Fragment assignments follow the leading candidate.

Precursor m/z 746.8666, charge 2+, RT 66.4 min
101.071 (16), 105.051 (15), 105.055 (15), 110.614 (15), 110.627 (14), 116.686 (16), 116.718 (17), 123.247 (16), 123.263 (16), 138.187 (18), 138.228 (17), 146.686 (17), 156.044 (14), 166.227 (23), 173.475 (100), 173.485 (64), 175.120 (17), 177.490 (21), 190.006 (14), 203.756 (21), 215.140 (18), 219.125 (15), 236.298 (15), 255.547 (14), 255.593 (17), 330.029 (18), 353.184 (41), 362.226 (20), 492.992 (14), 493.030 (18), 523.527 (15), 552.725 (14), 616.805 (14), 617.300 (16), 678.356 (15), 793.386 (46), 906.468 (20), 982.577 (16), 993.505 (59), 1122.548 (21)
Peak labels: 175.12: y1, 678.36: y5, 793.39: y6, 906.47: y7, 993.51: y8, 1122.55: y9, 616.81: y10-H2O²⁺, 617.30: y10-NH3²⁺, 353.18: b3-H2O, 215.14: a2, 101.07: imm. Q
Proposed sequence: ELQESLDNEFLR
Reliability: 99%
Calculated monoisotopic mass: 1491.7205 Da
Explained intensity: 32%
Bonds covered: 6 of 11
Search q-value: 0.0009
Taxon: Nitratidesulfovibrio vulgaris
Observed mass: 1491.719 Da
Order not fixed by the main ion series: E1-Q3, N8-L11

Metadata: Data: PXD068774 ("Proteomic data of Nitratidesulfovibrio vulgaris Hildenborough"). The analysed material came from Nitratidesulfovibrio vulgaris str. Hildenborough. Cell pellets freeze-thaw lysed, deoxycholate, DTT/IAA, in-solution trypsin digestion, BSA spike, C18 ziptip desalting; nanoLC C18 120-min gradient, Orbitrap Fusion positive mode, CID MS2 in ion trap, label-free. Conditions of this sample: strain: Hildenborough DSM 644; material: whole cell pellet; treatment: no sulfamethoxazole; dose: 0 µM; medium: hydrogen, acetate, sulfate; time: day 31, late stationary phase; extract: tryptic digest of crude extract. The enzyme used for digestion was trypsin. Mass spectrometer Orbitrap Fusion, fragmentation HCD.